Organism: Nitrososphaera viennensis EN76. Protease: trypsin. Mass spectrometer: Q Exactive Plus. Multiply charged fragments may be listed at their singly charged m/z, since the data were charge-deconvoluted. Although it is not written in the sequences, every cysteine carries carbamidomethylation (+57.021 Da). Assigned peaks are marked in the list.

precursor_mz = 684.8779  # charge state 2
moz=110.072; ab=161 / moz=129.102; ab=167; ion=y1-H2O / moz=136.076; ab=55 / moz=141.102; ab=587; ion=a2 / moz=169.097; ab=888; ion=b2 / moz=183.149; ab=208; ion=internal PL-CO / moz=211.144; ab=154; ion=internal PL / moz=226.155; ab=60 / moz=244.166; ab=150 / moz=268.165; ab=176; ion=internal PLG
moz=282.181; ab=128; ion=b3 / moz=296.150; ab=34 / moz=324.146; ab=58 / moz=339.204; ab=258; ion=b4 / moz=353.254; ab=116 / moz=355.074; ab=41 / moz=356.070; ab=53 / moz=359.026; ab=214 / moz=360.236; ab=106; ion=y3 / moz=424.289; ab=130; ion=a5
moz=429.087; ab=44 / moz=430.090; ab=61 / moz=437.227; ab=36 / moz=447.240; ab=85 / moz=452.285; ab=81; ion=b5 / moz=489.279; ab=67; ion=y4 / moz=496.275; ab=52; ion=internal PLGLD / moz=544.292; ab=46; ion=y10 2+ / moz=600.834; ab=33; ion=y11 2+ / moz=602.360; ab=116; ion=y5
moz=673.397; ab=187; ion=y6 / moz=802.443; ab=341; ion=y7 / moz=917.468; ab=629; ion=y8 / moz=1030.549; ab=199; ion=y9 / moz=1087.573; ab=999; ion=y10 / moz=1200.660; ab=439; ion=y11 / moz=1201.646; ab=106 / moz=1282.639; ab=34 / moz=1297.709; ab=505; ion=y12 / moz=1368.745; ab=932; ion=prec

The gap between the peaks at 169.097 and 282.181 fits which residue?
The two peaks differ by 113.084; this matches leucine or isoleucine (L/I), residue mass 113.084.

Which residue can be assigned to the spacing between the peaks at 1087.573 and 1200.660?
The residue matching the gap of 113.087 is leucine or isoleucine (L/I), residue mass 113.084.

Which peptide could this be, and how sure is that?
APLGLDEAIERGK, probability 0.99

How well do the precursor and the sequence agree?
The expected m/z is 684.8777, making the error +0.3 ppm.

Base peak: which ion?
Peak m/z 1087.573 -> y10: the last 10 residues (GLDEAIERGK), charge 1+.

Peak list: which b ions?
b2, b3, b4 and b5.